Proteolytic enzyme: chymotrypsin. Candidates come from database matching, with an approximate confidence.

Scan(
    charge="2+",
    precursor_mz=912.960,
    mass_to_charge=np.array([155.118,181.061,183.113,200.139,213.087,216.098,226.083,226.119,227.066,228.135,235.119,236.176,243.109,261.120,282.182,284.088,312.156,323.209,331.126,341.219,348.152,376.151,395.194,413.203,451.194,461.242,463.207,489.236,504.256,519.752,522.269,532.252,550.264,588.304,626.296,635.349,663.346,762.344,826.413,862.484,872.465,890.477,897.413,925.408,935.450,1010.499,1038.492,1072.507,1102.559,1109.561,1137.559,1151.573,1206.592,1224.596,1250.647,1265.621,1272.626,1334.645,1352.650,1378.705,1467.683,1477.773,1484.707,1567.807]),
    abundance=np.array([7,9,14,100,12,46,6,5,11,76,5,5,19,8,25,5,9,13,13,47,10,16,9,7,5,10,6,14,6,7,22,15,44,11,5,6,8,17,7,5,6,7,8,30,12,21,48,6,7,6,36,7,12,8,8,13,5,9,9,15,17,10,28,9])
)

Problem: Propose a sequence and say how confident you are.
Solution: NLLPDVTHPDYIVSQN
ID confidence: 0.99

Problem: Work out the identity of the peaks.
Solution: {"200.14": "a2", "228.14": "b2", "243.11": "y2-H2O", "261.12": "y2", "312.16": "int(PDV)", "323.21": "b3-H2O", "331.13": "y3-NH3", "341.22": "b3", "348.15": "y3", "376.15": "int(PDY)", "413.20": "int(PDVT)", "451.19": "int(THPD)", "489.24": "int(PDYI)", "550.26": "int(PDVTH)", "588.30": "int(PDYIV)", "862.48": "a8", "872.47": "b8-H2O", "890.48": "b8", "935.45": "y8", "1072.51": "y9", "1102.56": "b10", "1265.62": "b11", "1272.63": "y11", "1378.71": "b12", "1467.68": "y13-NH3", "1477.77": "b13", "1484.71": "y13"}

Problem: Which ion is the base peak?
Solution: Ion: a2. m/z: 200.139. Corresponds to the first 2 residues (NL), charge 1+, minus CO.

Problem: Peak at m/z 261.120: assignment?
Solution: The signal at m/z 261.120 is annotated y2: the last 2 residues (QN), charge 1+.

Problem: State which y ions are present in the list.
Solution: y2, y3, y8, y9, y11 and y13.

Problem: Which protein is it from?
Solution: 26S proteasome non-ATPase regulatory subunit 7 (rpn-8, O61792), residues 268 to 283.